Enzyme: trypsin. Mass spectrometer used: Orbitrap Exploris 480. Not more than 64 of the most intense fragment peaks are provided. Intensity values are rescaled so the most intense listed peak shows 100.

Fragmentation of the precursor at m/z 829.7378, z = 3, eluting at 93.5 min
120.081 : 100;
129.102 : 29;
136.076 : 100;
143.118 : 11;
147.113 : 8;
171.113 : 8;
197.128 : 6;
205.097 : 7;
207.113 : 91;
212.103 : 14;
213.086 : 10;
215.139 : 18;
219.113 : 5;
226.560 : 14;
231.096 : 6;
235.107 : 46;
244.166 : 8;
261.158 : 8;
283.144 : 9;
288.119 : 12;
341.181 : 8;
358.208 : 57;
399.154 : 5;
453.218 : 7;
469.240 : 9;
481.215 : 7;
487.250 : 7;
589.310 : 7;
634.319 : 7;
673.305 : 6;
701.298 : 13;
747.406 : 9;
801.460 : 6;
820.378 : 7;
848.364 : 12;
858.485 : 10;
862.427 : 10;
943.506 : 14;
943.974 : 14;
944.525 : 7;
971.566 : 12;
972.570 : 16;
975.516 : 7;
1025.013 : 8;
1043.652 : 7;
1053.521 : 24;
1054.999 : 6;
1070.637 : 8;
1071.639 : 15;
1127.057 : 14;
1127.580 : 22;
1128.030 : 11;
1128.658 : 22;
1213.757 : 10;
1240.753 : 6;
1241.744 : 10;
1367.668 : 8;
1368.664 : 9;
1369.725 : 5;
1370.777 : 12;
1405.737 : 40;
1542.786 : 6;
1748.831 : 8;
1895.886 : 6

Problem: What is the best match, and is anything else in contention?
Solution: AYFGYGSQAHPSFVIDLFEPNK (firm, 99%)

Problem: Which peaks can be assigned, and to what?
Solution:
147.113  y1 +K
261.158  y2 +N
358.208  y3 +P
487.250  y4 +E
634.319  y5 +F
747.406  y6 +L
862.427  y7 +D
975.516  y8 +I
1405.737  y12
1542.786  y13 +H
1025.013  y18^2
1053.521  y19^2 +G
1127.057  y20^2 +F
235.107  b2 +AY
129.102  y1-H2O
341.181  y3-NH3
469.240  y4-H2O
207.113  a2
205.097  internal-FG
212.103  internal-PN
120.081  imm F
136.076  imm Y